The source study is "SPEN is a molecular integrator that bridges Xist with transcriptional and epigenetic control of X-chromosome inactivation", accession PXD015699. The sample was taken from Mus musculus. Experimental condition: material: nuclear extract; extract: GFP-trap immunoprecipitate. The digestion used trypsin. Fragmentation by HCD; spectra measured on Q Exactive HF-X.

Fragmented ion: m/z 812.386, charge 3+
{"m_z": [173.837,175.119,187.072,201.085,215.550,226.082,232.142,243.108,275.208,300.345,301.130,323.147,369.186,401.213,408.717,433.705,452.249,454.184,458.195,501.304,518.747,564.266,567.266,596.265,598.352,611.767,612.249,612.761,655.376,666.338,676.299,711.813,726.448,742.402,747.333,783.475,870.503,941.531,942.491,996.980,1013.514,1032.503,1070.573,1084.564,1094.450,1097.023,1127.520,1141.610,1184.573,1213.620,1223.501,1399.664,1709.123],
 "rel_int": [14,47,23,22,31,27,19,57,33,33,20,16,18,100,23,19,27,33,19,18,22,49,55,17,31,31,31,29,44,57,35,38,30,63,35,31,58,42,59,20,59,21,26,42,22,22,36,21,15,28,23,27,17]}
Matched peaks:
  275.208 y2
  726.448 y6
  783.475 y7
  870.503 y8
  941.531 y9
  1070.573 y10
  1141.610 y11
  996.980 y20++
  1032.503 y21++
  1097.023 y22++
  243.108 b2
  1094.450 b11
  1223.501 b12
  612.249 b12++
  226.082 b2-NH3
  452.249 int(PPEK)
Peptide matches:
1) NQEAGHEAAGEEAAEASGPPEKKK | favoured
2) KNQEAGHEAAGEEAAEASGPPEKK | outside chance
The fragments do not clearly separate these candidates.
Measured neutral mass: 2434.136 Da